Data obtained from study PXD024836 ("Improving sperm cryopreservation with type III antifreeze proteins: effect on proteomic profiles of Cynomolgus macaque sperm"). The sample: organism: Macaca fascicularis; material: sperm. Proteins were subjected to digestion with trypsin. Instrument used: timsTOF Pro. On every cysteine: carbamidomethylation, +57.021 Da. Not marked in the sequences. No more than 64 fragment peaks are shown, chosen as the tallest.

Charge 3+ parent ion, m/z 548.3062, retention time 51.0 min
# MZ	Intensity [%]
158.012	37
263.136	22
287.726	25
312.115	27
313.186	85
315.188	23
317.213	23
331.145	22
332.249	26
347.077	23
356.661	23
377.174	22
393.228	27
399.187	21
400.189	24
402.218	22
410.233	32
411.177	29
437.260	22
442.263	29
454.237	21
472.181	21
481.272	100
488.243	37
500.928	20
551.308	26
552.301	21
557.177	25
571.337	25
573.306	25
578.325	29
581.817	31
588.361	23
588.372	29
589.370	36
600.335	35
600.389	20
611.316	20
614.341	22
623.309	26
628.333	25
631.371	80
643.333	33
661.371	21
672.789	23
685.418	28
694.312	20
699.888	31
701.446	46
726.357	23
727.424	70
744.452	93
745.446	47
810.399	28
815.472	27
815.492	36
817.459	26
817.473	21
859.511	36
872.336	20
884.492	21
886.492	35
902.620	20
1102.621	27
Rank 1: LAQPAPYSAIK[Carbamyl]EAIK
Match probability: 0.80
Next best: LAQPAPYSAIKEAIK[Carbamyl] [0.10]
Fragment matches for the leading candidate:
* 313.186 = b(3)
* 410.233 = b(4)
* 442.263 = y(4)-H2O
* 481.272 = b(5)
* 573.306 = y(10)-NH3 2+
* 578.325 = b(6)
* 581.817 = y(10) 2+
* 614.341 = y(5)-NH3
* 631.371 = y(5)
* 727.424 = y(6)-NH3
* 744.452 = y(6)
* 810.399 = b(8)-H2O
* 815.492 = y(7)